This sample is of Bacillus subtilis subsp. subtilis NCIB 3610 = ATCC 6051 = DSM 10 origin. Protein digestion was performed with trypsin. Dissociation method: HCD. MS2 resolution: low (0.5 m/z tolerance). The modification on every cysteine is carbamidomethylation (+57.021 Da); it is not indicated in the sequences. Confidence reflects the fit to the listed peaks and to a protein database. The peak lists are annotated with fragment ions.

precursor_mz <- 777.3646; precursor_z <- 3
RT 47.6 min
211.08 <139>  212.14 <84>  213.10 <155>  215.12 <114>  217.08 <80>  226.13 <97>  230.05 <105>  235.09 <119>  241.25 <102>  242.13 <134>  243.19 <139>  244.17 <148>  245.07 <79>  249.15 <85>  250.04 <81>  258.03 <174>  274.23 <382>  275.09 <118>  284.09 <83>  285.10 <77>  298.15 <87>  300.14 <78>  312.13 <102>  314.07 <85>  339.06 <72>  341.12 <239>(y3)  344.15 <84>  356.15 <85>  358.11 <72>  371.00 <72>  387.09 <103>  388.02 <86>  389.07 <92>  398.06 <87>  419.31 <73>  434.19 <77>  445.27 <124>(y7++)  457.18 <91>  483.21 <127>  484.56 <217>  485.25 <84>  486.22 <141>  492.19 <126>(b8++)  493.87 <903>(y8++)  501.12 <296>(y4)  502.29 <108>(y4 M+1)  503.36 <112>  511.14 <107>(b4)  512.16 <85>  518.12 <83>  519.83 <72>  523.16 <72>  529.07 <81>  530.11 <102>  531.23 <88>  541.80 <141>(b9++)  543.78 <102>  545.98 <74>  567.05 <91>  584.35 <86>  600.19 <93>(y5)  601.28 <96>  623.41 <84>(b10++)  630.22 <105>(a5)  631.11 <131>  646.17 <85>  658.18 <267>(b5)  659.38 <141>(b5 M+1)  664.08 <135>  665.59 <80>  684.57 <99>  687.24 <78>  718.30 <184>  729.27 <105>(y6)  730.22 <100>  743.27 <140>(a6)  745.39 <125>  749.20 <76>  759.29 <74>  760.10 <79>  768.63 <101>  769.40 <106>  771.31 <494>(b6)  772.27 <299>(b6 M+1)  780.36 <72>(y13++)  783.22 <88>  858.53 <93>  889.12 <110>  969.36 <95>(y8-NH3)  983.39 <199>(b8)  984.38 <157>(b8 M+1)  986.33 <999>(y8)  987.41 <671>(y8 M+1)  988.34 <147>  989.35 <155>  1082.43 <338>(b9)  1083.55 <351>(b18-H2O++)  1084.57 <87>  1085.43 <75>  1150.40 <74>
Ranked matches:
1) IEMHFLPDVYVPCEVCHGK - near certain
Molecular formula: C104H156N26O29S3 | Error: +1.1 ppm | Share of listed intensity explained: 46% | Bonds covered: 12 of 18 | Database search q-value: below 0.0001 | Protein match: UvrABC system protein A (uvrA, O34863) | Residues: 749-767 | Order not shown by the fragments: I1-H4, P7-D8, H17-K19